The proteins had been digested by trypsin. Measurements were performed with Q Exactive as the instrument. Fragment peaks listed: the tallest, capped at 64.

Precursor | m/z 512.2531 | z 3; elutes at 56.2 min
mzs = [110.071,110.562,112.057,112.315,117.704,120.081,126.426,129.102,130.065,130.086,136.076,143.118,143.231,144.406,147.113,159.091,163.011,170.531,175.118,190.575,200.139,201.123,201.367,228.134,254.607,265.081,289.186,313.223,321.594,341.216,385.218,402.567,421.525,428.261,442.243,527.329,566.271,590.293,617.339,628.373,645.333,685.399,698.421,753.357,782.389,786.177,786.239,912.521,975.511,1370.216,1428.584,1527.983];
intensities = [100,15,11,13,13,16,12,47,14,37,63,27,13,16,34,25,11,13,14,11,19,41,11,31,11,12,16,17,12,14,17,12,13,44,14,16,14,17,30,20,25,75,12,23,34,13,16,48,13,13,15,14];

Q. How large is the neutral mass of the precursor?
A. Applying (m/z − 1.00728) × 3 yields 1533.737 Da.

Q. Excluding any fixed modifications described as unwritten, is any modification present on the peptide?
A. No modification to report.

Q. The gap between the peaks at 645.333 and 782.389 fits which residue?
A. The match is histidine (H): gap 137.056, residue mass 137.059.

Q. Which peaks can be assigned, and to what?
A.
* 147.11 = y1+
* 289.19 = y3+
* 590.29 = y5+
* 753.36 = y6+
* 385.22 = b3+
* 645.33 = b5+
* 782.39 = b6+
* 566.27 = b8++
* 129.10 = y1-H2O+
* 130.09 = y1-NH3+
* 200.14 = y2-H2O+
* 201.12 = a2+
* 617.34 = a5+
* 110.07 = Imm-H
* 136.08 = Imm-Y
* 159.09 = Imm-W

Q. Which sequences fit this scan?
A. DIRPYHYWDAAK 0.99